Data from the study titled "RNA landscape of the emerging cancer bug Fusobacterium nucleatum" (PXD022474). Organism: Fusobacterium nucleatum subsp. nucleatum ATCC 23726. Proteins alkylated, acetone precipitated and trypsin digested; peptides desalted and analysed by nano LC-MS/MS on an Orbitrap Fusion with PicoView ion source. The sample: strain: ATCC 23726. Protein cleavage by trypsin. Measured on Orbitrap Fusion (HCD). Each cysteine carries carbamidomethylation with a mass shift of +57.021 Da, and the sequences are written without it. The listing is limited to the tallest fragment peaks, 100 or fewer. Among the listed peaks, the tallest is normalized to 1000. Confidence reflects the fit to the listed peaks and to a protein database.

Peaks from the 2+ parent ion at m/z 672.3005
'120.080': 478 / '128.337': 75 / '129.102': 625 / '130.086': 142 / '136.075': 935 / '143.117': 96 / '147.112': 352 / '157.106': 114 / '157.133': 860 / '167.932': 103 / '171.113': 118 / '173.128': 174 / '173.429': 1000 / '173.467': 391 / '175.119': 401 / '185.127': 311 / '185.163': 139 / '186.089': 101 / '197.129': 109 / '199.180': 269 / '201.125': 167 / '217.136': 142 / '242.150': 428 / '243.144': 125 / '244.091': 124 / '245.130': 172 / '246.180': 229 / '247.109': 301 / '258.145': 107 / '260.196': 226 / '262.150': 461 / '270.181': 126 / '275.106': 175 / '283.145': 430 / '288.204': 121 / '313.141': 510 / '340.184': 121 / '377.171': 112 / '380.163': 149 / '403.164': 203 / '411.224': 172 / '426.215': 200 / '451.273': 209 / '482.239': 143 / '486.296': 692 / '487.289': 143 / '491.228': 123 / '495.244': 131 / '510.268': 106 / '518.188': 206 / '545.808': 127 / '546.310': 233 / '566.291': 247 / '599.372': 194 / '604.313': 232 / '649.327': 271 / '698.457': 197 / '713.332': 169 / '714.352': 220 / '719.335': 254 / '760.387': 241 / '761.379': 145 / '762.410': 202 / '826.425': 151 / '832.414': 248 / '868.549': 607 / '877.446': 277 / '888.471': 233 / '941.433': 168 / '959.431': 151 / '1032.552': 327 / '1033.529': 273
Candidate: (pyro)-QYQDLM(ox)DYIR (0.99)
Chemical formula: C59H86N14O20S
Mass error: +0.1 ppm
Backbone bonds with an ion: 8 of 9
Protein: Glucose-1-phosphate adenylyltransferase, GlgD subunit (glgD, D5RDM0)
Residues: 376-385
Taxon: Fusobacterium nucleatum
Peak identities:
imm Y: 136.075
y1: 175.119
a2: 247.109
b2: 275.106
y2: 288.204
b3: 403.164
y3: 451.273
b4: 518.188
y4: 566.291
y5: 713.332
y6: 826.425
y7-CH4SO: 877.446
y7: 941.433